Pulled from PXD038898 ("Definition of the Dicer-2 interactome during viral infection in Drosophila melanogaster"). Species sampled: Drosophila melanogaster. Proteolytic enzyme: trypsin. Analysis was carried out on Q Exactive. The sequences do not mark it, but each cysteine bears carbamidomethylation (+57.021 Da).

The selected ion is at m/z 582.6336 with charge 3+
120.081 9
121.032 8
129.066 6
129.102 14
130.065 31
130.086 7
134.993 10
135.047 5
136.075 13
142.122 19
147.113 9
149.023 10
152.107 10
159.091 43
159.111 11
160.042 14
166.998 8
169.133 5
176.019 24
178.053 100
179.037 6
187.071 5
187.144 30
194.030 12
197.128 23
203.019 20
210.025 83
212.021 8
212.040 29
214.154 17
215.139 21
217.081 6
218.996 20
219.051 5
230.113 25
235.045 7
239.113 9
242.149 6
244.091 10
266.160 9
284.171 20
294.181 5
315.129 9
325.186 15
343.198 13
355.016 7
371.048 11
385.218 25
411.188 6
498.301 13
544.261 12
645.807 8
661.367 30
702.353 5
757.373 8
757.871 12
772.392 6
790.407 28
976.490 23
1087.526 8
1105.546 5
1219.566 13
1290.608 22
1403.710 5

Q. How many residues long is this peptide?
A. 14 residues.

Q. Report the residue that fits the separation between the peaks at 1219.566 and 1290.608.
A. That is a gap of 71.042, so it matches alanine (A) (residue mass 71.037).

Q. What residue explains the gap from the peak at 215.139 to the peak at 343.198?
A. The difference is 128.059, which corresponds to glutamine (Q), residue mass 128.059.

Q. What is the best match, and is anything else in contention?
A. LTQIADQWEYLTHK 0.99

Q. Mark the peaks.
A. 147.113 y1; 284.171 y2; 385.218 y3; 498.301 y4; 661.367 y5; 790.407 y6; 976.490 y7; 1219.566 y9; 1290.608 y10; 645.807 y10++; 702.353 y11++; 215.139 b2; 343.198 b3; 129.102 y1-H2O; 130.086 y1-NH3; 266.160 y2-H2O; 772.392 y6-H2O; 1087.526 y8-NH3; 544.261 y8-NH3++; 757.373 y12-H2O++; 757.871 y12-NH3++; 197.128 b2-H2O; 325.186 b3-H2O; 187.144 a2; 187.071 AD internal; 214.154 QI-CO internal; 230.113 TQ internal; 239.113 TH internal; 242.149 QI internal; 244.091 DQ internal; 315.129 ADQ internal; 136.075 imm(Y); 159.091 imm(W)